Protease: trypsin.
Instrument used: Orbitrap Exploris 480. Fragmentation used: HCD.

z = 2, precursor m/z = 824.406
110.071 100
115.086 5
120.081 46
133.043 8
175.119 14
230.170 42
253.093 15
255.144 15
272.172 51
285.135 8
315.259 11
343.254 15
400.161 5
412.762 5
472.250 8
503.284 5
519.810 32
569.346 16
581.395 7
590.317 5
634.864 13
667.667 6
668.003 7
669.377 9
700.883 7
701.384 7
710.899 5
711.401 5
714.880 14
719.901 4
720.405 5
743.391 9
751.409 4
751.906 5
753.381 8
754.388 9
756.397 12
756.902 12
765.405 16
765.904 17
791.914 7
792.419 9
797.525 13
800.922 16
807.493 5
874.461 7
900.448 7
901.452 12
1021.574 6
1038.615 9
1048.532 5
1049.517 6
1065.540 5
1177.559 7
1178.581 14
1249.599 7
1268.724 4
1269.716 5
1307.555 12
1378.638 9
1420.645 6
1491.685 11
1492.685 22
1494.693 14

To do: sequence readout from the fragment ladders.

Neutral precursor mass: 1646.797 Da, from m/z 824.406 at charge 2+.

y ions read from the C-terminal end; the starting point is water plus a proton (19.018):
y1 175.119: +156.101 = R
y2 272.172: +97.053 = P
y4 472.250: +200.078 = a gap that fits A + E (order open)
Subtracting the last y ion from MH+: 1175.55 = a stretch that the mass alone does not identify

The b series is read from the N-terminus and starts from a proton (1.007):
b1 343.254: +342.247 = L/I with the terminal +229.16
b2 503.284: +160.030 = C(+57.02)
b3 590.317: +87.033 = S
b4 753.381: +163.064 = Y
b5 900.448: +147.067 = F

The complement of y 472.250 lies 276.11 from b 900.448: a gap that fits E + F (order open)

Partial sequence: [+229.1629]-LC[+57.0215]SYF[gap 276.11][gap 200.078]PR. L = Leu or Ile.

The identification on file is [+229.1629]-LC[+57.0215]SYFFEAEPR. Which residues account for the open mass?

- FE: calculated 276.111, observed 276.11
- AE: calculated 200.080, observed 200.078
Whole peptide: calculated 1646.797 Da, measured 1646.797.

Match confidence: secure
Peaks accounted for:
120.08: imm. F
133.04: imm. C(cam)
175.12: y1
230.17: intact tag
255.14: y2-NH3
272.17: y2
315.26: a1
343.25: b1
472.25: y4
503.28: b2
590.32: b3
753.38: b4
900.45: b5